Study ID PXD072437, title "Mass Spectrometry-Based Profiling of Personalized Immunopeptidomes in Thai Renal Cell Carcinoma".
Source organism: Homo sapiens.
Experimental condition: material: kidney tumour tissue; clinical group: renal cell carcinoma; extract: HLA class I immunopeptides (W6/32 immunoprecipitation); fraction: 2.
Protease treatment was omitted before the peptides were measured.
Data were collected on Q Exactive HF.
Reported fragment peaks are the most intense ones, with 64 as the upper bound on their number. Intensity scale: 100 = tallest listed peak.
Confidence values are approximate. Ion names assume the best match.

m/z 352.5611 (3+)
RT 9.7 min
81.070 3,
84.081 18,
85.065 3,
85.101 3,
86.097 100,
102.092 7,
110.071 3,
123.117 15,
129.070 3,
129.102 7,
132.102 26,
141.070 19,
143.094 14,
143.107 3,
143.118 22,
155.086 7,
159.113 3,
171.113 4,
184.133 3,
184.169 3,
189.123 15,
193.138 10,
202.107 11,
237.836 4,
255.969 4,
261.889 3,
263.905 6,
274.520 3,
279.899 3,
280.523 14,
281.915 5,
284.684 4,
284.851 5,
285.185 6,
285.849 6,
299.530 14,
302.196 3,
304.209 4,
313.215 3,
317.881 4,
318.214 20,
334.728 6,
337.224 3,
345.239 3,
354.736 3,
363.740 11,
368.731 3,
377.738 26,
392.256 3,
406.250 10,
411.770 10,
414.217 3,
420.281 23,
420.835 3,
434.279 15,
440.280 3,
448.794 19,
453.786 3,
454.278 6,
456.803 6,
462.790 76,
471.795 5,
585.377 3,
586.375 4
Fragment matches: y1 +I (132.102), y2 +G (189.123), b6++ (377.738), b7++ +L (434.279), b8++ +G (462.790), y2-H2O (171.113), b5-H2O++ (304.209), b6-H2O++ (368.731), b8-H2O++ (453.786), b8-NH3++ (454.278), immonium K-NH3 (84.081), immonium L/I (86.097)
Likeliest peptide: RRLKAELGI
Confidence in the match: 90%
Formula: C46H86N16O12
Precursor error: +0.3 ppm
Explained intensity: 45%
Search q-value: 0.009
Source protein: Isopentenyl-diphosphate Delta-isomerase 1 (IDI1, Q13907)